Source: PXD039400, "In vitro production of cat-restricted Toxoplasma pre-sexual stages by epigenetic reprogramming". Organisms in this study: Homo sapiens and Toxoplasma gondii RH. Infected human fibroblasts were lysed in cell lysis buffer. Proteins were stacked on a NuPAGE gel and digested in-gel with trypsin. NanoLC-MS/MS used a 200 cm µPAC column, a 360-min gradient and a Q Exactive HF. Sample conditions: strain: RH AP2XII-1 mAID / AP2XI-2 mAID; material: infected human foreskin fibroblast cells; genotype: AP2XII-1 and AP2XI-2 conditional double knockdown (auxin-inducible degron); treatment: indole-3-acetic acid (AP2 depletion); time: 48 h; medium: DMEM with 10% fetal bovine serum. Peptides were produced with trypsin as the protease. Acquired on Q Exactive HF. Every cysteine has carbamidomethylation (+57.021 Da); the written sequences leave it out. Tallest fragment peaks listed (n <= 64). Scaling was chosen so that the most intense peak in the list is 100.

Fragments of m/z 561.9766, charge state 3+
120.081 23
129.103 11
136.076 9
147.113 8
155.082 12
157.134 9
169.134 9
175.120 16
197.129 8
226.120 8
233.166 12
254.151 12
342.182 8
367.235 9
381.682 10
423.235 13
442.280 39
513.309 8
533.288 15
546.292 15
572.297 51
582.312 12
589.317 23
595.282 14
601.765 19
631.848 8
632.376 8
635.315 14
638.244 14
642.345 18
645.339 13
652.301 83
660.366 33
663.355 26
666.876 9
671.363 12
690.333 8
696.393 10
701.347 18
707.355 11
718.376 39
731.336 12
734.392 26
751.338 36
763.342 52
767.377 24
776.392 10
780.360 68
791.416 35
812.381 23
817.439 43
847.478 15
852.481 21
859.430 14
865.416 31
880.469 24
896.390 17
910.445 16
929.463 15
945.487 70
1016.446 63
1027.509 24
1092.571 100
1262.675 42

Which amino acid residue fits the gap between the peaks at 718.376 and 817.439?
Gap 99.063: valine (V), residue mass 99.068.

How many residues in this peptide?
It has 17 residues.

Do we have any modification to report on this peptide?
No, none.

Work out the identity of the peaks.
147.113 y1+ +K, 718.376 y6+, 817.439 y7+ +V, 1092.571 y10+ +FGA, 1262.675 y12+ +GL, 631.848 y12++, 155.082 b2+ +GP, 226.120 b3+ +A, 129.103 y1-H2O+, 701.347 y6-NH3+, 254.151 PVG internal, 367.235 PVGL internal, 120.081 F immonium

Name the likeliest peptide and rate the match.
  GPAPVGLFGAVQEDAKK: confident

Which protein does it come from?
Homeodomain-like domain protein (BN1205_022380, B6KK02, Toxoplasma gondii), residues 900 to 916.

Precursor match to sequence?
The m/z should be 561.9737 in theory, so the error is +5.2 ppm.

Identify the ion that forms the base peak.
m/z 1092.571 is due to y10+, that is, the last 10 residues (FGAVQEDAKK), charge 1+.